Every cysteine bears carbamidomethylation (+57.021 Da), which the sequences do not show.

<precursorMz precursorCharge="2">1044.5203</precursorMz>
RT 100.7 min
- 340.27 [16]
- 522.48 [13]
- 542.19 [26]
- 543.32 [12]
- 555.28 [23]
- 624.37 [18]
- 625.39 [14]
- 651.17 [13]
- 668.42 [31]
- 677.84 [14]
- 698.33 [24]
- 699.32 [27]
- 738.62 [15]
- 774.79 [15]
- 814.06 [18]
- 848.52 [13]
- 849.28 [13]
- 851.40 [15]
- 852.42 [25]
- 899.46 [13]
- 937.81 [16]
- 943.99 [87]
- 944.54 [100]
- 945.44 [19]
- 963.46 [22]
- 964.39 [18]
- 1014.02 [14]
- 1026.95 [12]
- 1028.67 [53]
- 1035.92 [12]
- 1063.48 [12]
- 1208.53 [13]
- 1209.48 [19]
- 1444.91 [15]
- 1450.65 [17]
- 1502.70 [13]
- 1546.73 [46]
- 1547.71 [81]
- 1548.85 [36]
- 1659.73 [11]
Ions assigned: {"b5": 542.19, "b5 iso1": 543.32, "y6": 624.37, "y8": 851.40, "a8": 852.42, "y11": 1208.53, "y14": 1546.73, "b14-H2O": 1547.71, "b14-H2O iso1": 1548.85, "y15": 1659.73}
First choice: TTPELPQLEDLNLTSSSSR
Assignment confidence: 0.90
Molecular formula: C87H146N24O35
Monoisotopic mass: 2087.0382 Da
Error: -5.8 ppm
Bond coverage: 5 of 18
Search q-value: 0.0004
Source protein: Protein kinase domain-containing protein (AB1Y20_002579, A0AB34J9Q1)
Stretches of unproven order: T1-E4, P6-L8, E9-L11, N12-L13, T14-R19

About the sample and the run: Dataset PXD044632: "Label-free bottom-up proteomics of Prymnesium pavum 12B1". Sample: Prymnesium parvum. Sample conditions: strain: 12B1; material: lyophilized cell pellet; extract: tryptic peptides (urea/SDS lysate). Protein cleavage by trypsin. Data were collected with CID fragmentation on Orbitrap Fusion. Fragment masses are of low resolution, good to about 0.5 m/z.